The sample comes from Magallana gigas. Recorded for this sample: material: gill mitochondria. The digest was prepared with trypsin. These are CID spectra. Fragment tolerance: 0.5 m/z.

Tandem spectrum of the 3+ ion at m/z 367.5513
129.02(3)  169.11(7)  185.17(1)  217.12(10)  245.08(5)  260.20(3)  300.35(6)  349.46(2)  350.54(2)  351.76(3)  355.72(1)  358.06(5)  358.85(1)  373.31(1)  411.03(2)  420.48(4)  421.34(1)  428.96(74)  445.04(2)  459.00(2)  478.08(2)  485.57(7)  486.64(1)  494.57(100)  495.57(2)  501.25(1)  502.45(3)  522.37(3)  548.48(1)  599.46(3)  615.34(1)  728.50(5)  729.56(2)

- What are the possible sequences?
  IMKEPELLK, firm, 99%

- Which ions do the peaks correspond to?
  y2 260.20, y7(2+) 428.96, y8(2+) 494.57, b2 245.08, a2 217.12

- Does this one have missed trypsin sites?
  Yes; the enzyme missed 1, after K3.